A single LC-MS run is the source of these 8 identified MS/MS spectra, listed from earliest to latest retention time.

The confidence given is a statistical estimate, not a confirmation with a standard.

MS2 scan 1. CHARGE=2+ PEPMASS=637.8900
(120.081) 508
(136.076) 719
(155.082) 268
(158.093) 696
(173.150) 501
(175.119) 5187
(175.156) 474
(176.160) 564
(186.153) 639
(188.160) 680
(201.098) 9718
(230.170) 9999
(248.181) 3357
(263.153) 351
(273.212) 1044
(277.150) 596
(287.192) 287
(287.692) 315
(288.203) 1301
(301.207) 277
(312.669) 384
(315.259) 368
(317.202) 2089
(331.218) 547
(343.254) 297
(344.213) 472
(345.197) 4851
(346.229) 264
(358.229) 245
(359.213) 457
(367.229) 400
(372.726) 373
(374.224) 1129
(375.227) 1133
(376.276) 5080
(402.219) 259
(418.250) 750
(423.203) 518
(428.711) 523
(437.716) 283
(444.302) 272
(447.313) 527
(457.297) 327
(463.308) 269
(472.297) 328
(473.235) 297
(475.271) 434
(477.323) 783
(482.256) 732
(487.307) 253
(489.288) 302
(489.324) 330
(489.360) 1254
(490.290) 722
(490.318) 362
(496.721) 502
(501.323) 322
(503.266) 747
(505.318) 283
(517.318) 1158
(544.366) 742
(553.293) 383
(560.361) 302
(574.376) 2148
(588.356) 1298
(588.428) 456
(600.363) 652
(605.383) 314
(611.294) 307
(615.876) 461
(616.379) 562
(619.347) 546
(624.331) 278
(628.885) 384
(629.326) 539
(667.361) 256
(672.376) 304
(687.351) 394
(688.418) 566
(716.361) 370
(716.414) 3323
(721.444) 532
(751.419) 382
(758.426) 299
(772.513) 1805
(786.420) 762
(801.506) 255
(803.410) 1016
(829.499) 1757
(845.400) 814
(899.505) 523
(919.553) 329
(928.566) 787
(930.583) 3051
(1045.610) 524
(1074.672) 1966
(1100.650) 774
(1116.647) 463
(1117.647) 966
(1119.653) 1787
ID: [+229.1629]-DGTPSVIK[+229.1629]
Probability: 95%
Lower-ranked matches: nothing close
PTMs: a TMT 6/10/11-plex tag on the N-terminus and a TMT 6/10/11-plex tag on K8 | Precursor error: +0.5 ppm | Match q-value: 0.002
Ions assigned: 230.170 = cleaved tag | 317.202 = a1+ | 345.197 = b1+ | 374.224 = a2+ | 376.276 = y1+ | 402.219 = b2+ | 475.271 = a3+ | 489.360 = y2+ | 503.266 = b3+ | 588.428 = y3+ | 628.885 = p-H2O++ | 687.351 = b5+ | 758.426 = a6+ | 772.513 = y5+ | 786.420 = b6+ | 899.505 = b7+ | 930.583 = y7+

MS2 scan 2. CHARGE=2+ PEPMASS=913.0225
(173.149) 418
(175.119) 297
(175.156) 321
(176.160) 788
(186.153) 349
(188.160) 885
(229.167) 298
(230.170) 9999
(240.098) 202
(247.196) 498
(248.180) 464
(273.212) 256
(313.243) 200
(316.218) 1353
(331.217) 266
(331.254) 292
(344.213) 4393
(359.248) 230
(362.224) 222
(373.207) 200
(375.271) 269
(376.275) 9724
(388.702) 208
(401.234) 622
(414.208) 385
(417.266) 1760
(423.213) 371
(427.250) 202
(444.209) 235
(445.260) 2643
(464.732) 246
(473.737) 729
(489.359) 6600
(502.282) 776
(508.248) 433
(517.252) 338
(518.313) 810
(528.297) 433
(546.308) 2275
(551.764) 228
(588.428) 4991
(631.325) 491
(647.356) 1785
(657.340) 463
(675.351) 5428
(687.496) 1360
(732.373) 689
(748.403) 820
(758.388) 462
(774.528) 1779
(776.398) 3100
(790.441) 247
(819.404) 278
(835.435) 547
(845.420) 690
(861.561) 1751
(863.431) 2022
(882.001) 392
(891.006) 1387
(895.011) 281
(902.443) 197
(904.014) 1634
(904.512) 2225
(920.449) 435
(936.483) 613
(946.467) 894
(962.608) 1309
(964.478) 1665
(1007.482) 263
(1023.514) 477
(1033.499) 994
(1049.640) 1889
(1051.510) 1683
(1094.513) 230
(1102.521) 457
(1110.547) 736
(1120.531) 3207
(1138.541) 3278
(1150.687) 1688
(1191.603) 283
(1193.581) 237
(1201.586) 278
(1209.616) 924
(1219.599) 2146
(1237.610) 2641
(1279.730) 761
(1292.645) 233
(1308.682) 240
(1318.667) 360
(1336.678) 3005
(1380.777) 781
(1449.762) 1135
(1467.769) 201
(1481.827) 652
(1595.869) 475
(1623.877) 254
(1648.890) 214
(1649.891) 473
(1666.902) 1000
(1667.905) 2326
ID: [+229.1629]-NTTETSTSSVVIK[+229.1629]
Probability: 99%
Lower-ranked matches: nothing close
PTMs: a TMT 6/10/11-plex tag on the N-terminus and a TMT 6/10/11-plex tag on K13 | Precursor error: +3.2 ppm | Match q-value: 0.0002
Ions assigned: 230.170 = cleaved tag | 316.218 = a1+ | 344.213 = b1+ | 359.248 = y1-NH3+ | 373.207 = internal SSVV | 376.275 = y1+ | 417.266 = a2+ | 427.250 = b2-H2O+ | 445.260 = b2+ | 489.359 = y2+ | 518.313 = a3+ | 528.297 = b3-H2O+ | 546.308 = b3+ | 588.428 = y3+ | 647.356 = a4+ | 657.340 = b4-H2O+ | 675.351 = b4+ | 687.496 = y4+ | 748.403 = a5+ | 758.388 = b5-H2O+ | 774.528 = y5+ | 776.398 = b5+ | 835.435 = a6+ | 845.420 = b6-H2O+ | 861.561 = y6+ | 863.431 = b6+ | 904.014 = p-H2O++ | 904.512 = p-NH3++ | 936.483 = a7+ | 946.467 = b7-H2O+ | 962.608 = y7+ | 964.478 = b7+ | 1023.514 = a8+ | 1033.499 = b8-H2O+ | 1049.640 = y8+ | 1051.510 = b8+ | 1110.547 = a9+ | 1120.531 = b9-H2O+ | 1138.541 = b9+ | 1150.687 = y9+ | 1209.616 = a10+ | 1219.599 = b10-H2O+ | 1237.610 = b10+ | 1279.730 = y10+ | 1308.682 = a11+ | 1318.667 = b11-H2O+ | 1336.678 = b11+ | 1380.777 = y11+ | 1449.762 = b12+ | 1481.827 = y12+

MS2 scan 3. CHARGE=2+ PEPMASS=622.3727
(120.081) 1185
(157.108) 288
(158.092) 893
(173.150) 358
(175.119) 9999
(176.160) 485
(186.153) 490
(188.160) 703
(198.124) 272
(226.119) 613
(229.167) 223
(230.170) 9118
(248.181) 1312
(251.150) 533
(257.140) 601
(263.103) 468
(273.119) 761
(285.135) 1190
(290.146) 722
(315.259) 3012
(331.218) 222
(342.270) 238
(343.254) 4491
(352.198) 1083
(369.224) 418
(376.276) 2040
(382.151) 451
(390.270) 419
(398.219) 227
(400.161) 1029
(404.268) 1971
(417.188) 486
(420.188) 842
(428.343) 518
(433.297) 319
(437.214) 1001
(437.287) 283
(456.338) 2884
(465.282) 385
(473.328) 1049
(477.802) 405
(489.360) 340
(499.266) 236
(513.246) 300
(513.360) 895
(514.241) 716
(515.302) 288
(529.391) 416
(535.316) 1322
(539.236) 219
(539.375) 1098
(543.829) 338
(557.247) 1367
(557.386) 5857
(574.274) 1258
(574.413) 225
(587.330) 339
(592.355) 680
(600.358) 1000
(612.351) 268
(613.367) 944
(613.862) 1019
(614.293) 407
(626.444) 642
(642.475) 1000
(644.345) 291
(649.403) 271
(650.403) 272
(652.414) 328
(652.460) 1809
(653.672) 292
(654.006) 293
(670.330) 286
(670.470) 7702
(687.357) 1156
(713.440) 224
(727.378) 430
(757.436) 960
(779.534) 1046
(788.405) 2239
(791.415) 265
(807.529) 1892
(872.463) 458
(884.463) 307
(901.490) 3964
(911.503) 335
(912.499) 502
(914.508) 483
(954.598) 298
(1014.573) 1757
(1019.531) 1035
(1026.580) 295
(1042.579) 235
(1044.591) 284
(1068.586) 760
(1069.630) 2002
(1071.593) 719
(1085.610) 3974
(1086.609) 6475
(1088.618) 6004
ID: [+229.1629]-LLTLHFDR
Probability: 99%
Lower-ranked matches: nothing close
PTMs: a TMT 6/10/11-plex tag on the N-terminus | Precursor error: +1.7 ppm | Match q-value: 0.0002
Ions assigned: 120.081 = imm. F | 157.108 = y1-H2O+ | 158.092 = y1-NH3+ | 175.119 = y1+ | 230.170 = cleaved tag | 251.150 = internal LH | 257.140 = internal HF-CO | 263.103 = internal FD | 273.119 = y2-NH3+ | 285.135 = internal HF | 290.146 = y2+ | 315.259 = a1+ | 343.254 = b1+ | 352.198 = internal TLH | 398.219 = internal LHF | 400.161 = internal HFD | 404.268 = b5++ | 420.188 = y3-NH3+ | 428.343 = a2+ | 437.214 = y3+ | 456.338 = b2+ | 465.282 = internal LTLH | 477.802 = b6++ | 499.266 = internal TLHF | 513.246 = internal LHFD | 529.391 = a3+ | 535.316 = b7++ | 539.375 = b3-H2O+ | 557.247 = y4-NH3+ | 557.386 = b3+ | 574.274 = y4+ | 613.367 = p-H2O++ | 613.862 = p-NH3++ | 642.475 = a4+ | 652.460 = b4-H2O+ | 670.330 = y5-NH3+ | 670.470 = b4+ | 687.357 = y5+ | 779.534 = a5+ | 788.405 = y6+ | 807.529 = b5+ | 884.463 = y7-NH3+ | 901.490 = y7+ | 954.598 = b6+ | 1069.630 = b7+

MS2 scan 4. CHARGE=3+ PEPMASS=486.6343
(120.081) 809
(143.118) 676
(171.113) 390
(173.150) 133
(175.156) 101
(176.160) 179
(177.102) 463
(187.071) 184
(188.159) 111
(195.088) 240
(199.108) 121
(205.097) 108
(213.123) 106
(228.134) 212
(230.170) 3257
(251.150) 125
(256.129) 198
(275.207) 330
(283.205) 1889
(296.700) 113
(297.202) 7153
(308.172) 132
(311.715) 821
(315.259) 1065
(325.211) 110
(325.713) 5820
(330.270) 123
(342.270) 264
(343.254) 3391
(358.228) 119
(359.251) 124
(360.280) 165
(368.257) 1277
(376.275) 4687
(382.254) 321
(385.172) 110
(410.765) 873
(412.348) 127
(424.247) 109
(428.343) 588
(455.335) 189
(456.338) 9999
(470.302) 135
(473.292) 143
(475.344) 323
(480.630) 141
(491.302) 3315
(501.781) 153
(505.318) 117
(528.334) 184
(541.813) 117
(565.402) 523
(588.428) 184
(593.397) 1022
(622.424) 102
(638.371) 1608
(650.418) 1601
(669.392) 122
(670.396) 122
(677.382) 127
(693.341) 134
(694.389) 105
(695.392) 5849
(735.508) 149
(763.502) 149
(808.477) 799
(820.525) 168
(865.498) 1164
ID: [+229.1629]-ILHGLGFDK[+229.1629]
Probability: 99%
Lower-ranked matches: nothing close
PTMs: a TMT 6/10/11-plex tag on the N-terminus and a TMT 6/10/11-plex tag on K9 | Precursor error: +0.2 ppm | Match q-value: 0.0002
Ions assigned: 120.081 = imm. F | 143.118 = internal GL-CO | 171.113 = internal GL | 177.102 = internal GF-CO | 195.088 = internal HG | 205.097 = internal GF | 228.134 = internal GLG | 230.170 = cleaved tag | 251.150 = internal LH | 297.202 = b3++ | 308.172 = internal LHG | 315.259 = a1+ | 325.713 = b4++ | 343.254 = b1+ | 359.251 = y1-NH3+ | 376.275 = y1+ | 382.254 = b5++ | 410.765 = b6++ | 424.247 = y6-H2O++ | 428.343 = a2+ | 456.338 = b2+ | 473.292 = y2-H2O+ | 480.630 = p-H2O+++ | 491.302 = y2+ | 501.781 = y7++ | 541.813 = b8++ | 565.402 = a3+ | 593.397 = b3+ | 622.424 = a4+ | 638.371 = y3+ | 650.418 = b4+ | 677.382 = y4-H2O+ | 695.392 = y4+ | 735.508 = a5+ | 763.502 = b5+ | 808.477 = y5+ | 820.525 = b6+ | 865.498 = y6+

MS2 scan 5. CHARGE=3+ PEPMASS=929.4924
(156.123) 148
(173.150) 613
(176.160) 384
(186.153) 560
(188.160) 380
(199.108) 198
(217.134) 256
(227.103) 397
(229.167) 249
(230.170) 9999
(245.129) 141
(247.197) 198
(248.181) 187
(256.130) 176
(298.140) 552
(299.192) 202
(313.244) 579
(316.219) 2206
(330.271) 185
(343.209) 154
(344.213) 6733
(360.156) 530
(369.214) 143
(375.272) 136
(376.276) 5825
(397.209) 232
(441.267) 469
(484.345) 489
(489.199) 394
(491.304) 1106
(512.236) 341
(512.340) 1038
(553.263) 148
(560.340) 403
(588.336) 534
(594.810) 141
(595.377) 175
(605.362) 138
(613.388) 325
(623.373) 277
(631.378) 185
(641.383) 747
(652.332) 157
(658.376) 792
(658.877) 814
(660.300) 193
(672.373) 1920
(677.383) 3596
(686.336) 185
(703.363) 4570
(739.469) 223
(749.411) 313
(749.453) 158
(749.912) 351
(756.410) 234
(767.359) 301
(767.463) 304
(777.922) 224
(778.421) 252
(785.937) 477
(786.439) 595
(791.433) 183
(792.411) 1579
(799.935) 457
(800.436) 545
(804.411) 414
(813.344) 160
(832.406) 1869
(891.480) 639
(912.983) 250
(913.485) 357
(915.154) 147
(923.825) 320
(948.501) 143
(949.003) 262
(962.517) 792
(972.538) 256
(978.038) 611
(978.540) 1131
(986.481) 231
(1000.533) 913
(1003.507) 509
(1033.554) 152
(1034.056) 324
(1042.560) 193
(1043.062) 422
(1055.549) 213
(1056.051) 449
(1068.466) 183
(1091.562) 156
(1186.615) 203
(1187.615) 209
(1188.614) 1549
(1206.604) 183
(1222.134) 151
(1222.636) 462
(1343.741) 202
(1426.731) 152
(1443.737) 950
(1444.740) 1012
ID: [+229.1629]-NPFDEPGK[+229.1629]PGTPEAVDWDK[+229.1629]
Probability: 99%
Lower-ranked matches: nothing close
PTMs: a TMT 6/10/11-plex tag on the N-terminus, a TMT 6/10/11-plex tag on K8 and a TMT 6/10/11-plex tag on K19 | Precursor error: +0.8 ppm | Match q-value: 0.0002
Ions assigned: 199.108 = internal TP | 217.134 = internal PF-CO | 227.103 = internal EP | 230.170 = cleaved tag | 245.129 = internal PF | 256.130 = internal PGT | 298.140 = internal PEA | 316.219 = a1+ | 344.213 = b1+ | 360.156 = internal PFD | 376.276 = y1+ | 397.209 = internal PEAV | 441.267 = b2+ | 489.199 = internal PFDE | 491.304 = y2+ | 512.236 = internal PEAVD | 512.340 = internal PGK[+229.1629] | 553.263 = internal PGTPEA | 560.340 = a3+ | 588.336 = b3+ | 594.810 = y8++ | 613.388 = internal K[+229.1629]PGT | 641.383 = internal EPGK[+229.1629] | 672.373 = b8++ | 677.383 = y3+ | 686.336 = b4-NH3+ | 703.363 = b4+ | 749.411 = b10++ | 749.912 = b10++ iso1 | 767.463 = internal PGK[+229.1629]PGT | 792.411 = y4+ | 799.935 = b11++ | 800.436 = b11++ iso1 | 804.411 = a5+ | 832.406 = b5+ | 891.480 = y5+ | 912.983 = b13++ | 913.485 = b13++ iso1 | 923.825 = p-NH3+++ | 948.501 = b14++ | 949.003 = b14++ iso1 | 962.517 = y6+ | 978.038 = y14++ | 978.540 = y14++ iso1 | 986.481 = b7+ | 1033.554 = y15-H2O++ | 1034.056 = y15-NH3++ | 1042.560 = y15++ | 1043.062 = y15++ iso1 | 1055.549 = b16++ | 1056.051 = b16++ iso1 | 1091.562 = y7+ | 1188.614 = y8+ | 1222.134 = y18++ | 1343.741 = b8+ | 1443.737 = y11+ | 1444.740 = y11+ iso1

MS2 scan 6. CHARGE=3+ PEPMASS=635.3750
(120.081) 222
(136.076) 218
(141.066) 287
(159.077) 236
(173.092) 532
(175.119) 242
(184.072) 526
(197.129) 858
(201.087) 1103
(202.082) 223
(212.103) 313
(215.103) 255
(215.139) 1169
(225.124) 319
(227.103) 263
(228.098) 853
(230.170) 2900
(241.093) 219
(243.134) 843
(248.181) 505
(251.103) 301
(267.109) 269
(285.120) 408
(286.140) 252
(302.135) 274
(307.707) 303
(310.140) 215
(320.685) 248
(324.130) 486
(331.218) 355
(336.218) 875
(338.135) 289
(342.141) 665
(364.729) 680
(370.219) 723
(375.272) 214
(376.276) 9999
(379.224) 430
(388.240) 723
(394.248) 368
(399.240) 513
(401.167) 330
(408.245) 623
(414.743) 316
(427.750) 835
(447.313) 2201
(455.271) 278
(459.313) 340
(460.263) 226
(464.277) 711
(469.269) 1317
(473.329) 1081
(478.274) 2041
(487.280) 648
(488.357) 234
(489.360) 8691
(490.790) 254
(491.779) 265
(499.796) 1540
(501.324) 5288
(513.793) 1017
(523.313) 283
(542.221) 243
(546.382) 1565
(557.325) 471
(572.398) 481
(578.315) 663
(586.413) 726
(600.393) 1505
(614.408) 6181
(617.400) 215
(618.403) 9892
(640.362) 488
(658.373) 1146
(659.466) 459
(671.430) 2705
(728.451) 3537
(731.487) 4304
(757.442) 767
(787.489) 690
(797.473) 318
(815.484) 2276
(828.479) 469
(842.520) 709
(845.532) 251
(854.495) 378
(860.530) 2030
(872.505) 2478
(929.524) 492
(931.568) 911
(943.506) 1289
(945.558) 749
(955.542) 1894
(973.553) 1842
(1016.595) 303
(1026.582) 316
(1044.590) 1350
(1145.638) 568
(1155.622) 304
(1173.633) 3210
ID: [+229.1629]-TGLIGGSGTAEIELK[+229.1629]
Probability: 99%
Lower-ranked matches: nothing close
PTMs: a TMT 6/10/11-plex tag on the N-terminus and a TMT 6/10/11-plex tag on K15 | Precursor error: -0.0 ppm | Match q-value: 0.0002
Ions assigned: 141.066 = internal GT-H2O | 159.077 = internal GT | 173.092 = internal TA | 184.072 = internal GGS-H2O | 201.087 = internal AE | 202.082 = internal GGS | 215.139 = internal EI-CO | 225.124 = internal EI-H2O | 230.170 = cleaved tag | 243.134 = internal EI | 302.135 = internal TAE | 331.218 = b1+ | 376.276 = y1+ | 388.240 = b2+ | 473.329 = a3+ | 489.360 = y2+ | 501.324 = b3+ | 586.413 = a4+ | 600.393 = y3-H2O+ | 614.408 = b4+ | 618.403 = y3+ | 671.430 = b5+ | 728.451 = b6+ | 731.487 = y4+ | 787.489 = a7+ | 797.473 = b7-H2O+ | 815.484 = b7+ | 842.520 = y5-H2O+ | 854.495 = b8-H2O+ | 860.530 = y5+ | 872.505 = b8+ | 931.568 = y6+ | 945.558 = a9+ | 955.542 = b9-H2O+ | 973.553 = b9+ | 1016.595 = a10+ | 1026.582 = b10-H2O+ | 1044.590 = b10+ | 1145.638 = a11+ | 1155.622 = b11-H2O+ | 1173.633 = b11+

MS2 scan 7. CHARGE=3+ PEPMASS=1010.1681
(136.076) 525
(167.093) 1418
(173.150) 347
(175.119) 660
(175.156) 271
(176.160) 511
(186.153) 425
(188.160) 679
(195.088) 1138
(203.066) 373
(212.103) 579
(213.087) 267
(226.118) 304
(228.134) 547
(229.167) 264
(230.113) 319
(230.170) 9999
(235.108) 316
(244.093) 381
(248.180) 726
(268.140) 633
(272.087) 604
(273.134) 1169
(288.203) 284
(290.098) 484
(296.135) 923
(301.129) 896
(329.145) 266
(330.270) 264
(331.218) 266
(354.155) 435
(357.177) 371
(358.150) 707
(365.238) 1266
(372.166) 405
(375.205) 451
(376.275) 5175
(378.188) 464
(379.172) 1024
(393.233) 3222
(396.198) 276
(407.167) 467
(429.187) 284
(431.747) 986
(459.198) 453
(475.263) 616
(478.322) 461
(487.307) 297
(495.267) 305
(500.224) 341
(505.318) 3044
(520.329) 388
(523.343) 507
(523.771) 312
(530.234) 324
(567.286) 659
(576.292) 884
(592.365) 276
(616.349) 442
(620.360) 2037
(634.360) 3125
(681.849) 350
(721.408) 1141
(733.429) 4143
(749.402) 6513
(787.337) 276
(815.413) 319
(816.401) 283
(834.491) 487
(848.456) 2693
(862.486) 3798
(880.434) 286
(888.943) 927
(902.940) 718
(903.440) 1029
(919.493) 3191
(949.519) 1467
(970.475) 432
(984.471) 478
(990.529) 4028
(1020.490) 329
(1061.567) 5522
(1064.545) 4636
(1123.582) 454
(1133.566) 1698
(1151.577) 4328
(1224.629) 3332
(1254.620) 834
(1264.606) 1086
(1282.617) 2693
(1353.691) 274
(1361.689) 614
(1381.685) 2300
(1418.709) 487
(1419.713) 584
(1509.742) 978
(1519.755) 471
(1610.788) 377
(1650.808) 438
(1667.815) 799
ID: [+229.1629]-YLNELSDSMVQTGHYAAADVEEK[+229.1629]
Probability: 99%
Lower-ranked matches: nothing close
PTMs: a TMT 6/10/11-plex tag on the N-terminus and a TMT 6/10/11-plex tag on K23 | Precursor error: -2.5 ppm | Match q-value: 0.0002
Ions assigned: 136.076 = imm. Y | 167.093 = internal GH-CO | 195.088 = internal GH | 203.066 = internal SD | 212.103 = internal QT-H2O | 228.134 = internal LN | 230.113 = internal QT | 230.170 = cleaved tag | 235.108 = internal YA | 244.093 = internal NE | 272.087 = internal SDS-H2O | 273.134 = internal HY-CO | 290.098 = internal SDS | 296.135 = internal TGH | 301.129 = internal HY | 329.145 = internal AAAD | 357.177 = internal LNE | 358.150 = internal GHY | 365.238 = a1+ | 372.166 = internal HYA | 376.275 = y1+ | 393.233 = b1+ | 429.187 = internal GHYA | 459.198 = internal TGHY | 478.322 = a2+ | 487.307 = y2-H2O+ | 505.318 = y2+ | 592.365 = a3+ | 616.349 = y3-H2O+ | 620.360 = b3+ | 634.360 = y3+ | 721.408 = a4+ | 733.429 = y4+ | 749.402 = b4+ | 815.413 = y13-H2O++ | 834.491 = a5+ | 848.456 = y5+ | 862.486 = b5+ | 902.940 = b14++ | 903.440 = b14++ iso1 | 919.493 = y6+ | 949.519 = b6+ | 984.471 = b15++ | 990.529 = y7+ | 1061.567 = y8+ | 1064.545 = b7+ | 1123.582 = a8+ | 1133.566 = b8-H2O+ | 1151.577 = b8+ | 1224.629 = y9+ | 1254.620 = a9+ | 1264.606 = b9-H2O+ | 1282.617 = b9+ | 1353.691 = a10+ | 1361.689 = y10+ | 1381.685 = b10+ | 1418.709 = y11+ | 1419.713 = y11+ iso1 | 1509.742 = b11+ | 1519.755 = y12+ | 1610.788 = b12+ | 1667.815 = b13+

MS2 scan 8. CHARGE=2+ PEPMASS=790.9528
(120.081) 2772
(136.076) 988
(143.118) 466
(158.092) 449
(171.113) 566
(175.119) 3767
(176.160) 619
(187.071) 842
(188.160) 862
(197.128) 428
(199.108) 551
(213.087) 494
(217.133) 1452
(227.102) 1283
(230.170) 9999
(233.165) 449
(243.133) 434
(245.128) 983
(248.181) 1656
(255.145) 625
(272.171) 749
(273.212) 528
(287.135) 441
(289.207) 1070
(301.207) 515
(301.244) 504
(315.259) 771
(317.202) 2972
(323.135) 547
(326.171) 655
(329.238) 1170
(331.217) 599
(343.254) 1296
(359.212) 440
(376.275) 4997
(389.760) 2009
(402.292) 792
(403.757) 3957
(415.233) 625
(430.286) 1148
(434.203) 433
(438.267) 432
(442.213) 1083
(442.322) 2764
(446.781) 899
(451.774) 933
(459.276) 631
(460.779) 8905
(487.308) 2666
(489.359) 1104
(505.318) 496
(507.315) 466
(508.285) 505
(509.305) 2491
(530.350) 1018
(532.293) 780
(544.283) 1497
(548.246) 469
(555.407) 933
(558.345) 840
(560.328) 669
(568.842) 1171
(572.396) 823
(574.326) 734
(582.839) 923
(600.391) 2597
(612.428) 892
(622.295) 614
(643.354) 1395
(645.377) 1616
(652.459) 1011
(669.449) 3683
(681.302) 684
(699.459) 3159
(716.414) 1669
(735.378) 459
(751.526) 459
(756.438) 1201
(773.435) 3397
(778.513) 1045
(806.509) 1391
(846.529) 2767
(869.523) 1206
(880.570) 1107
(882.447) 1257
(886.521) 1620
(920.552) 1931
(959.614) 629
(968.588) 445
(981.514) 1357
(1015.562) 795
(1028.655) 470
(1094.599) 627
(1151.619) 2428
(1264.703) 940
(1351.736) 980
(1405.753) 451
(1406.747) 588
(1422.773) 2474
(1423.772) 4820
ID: [+229.1629]-SIGIVFIGNFER
Probability: 99%
Lower-ranked matches: nothing close
PTMs: a TMT 6/10/11-plex tag on the N-terminus | Precursor error: -0.9 ppm | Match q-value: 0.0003
Ions assigned: 120.081 = imm. F | 158.092 = y1-NH3+ | 175.119 = y1+ | 230.170 = cleaved tag | 287.135 = y2-NH3+ | 289.207 = a1+ | 317.202 = b1+ | 402.292 = a2+ | 430.286 = b2+ | 434.203 = y3-NH3+ | 487.308 = b3+ | 548.246 = y4-NH3+ | 572.396 = a4+ | 600.391 = b4+ | 622.295 = y5+ | 699.459 = b5+ | 735.378 = y6+ | 846.529 = b6+ | 882.447 = y7+ | 959.614 = b7+ | 981.514 = y8+ | 1094.599 = y9+ | 1151.619 = y10+ | 1264.703 = y11+

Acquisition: Sample: Drosophila melanogaster. Protease: trypsin. Which instrument and fragmentation? Orbitrap Fusion and HCD.